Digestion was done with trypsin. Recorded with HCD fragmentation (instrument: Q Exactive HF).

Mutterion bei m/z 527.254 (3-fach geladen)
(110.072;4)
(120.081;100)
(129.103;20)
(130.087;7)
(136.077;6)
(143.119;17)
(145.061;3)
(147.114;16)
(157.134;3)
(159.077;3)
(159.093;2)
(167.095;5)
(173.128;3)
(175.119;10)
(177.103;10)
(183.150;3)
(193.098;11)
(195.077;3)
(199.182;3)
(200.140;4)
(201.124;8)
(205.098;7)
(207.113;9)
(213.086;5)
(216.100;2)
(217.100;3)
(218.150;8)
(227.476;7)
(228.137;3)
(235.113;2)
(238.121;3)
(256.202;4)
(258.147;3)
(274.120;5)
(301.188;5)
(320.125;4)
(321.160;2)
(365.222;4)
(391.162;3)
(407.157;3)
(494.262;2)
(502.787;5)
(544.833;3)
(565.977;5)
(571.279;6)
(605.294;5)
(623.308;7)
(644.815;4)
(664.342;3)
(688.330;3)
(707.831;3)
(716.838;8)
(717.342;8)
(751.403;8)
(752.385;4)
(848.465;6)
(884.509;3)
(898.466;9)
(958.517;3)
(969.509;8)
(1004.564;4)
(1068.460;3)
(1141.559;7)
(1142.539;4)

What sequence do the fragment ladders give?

The uncharged mass of the precursor at m/z 527.254 (3+) is 1578.740 Da.

We read the y series from the C-terminus, starting from water plus a proton (19.018):
y1 147.114: +128.096 = K
y2 218.150: +71.036 = A
y3 365.222: +147.072 = F
y4 494.262: +129.040 = E
y5 623.308: +129.046 = E
y6 751.403: +128.095 = K
y7 898.466: +147.063 = F
y8 969.509: +71.043 = A
y9 1141.559: +172.050 = D(+57.02)
MH+ exceeds the last y ion by 438.19, corresponding to a gap of unknown composition

So far the sequence reads <438.19>D(+57.02)AFKEEFAK, with masses in place of the unread parts.

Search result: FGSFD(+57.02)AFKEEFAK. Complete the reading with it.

FGSF accounts for the 438.19 gap (calc. 438.190).
Calculated mass 1578.735 Da; observed 1578.740 Da.

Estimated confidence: good, 90%
Marked peaks: y1 at 147.114 | y2 at 218.150 | y3 at 365.222 | y4 at 494.262 | y5 at 623.308 | y6 at 751.403 | y7 at 898.466 | y8 at 969.509 | y9 at 1141.559 | y9++ at 571.279 | y10++ at 644.815 | y11++ at 688.330 | y12++ at 716.838 | b2 at 205.098 | y1-H2O at 129.103 | y1-NH3 at 130.087 | y2-H2O at 200.140 | y2-NH3 at 201.124 | y5-H2O at 605.294 | y12-H2O++ at 707.831 | b3-H2O at 274.120 | b9-H2O at 1068.460 | a2 at 177.103 | GS internal at 145.061 | KE internal at 258.147 | FD(+57.02) internal at 320.125 | FD(+57.02)A internal at 391.162 | SFD(+57.02) internal at 407.157 | imm(F) at 120.081 | y12++ isotope at 717.342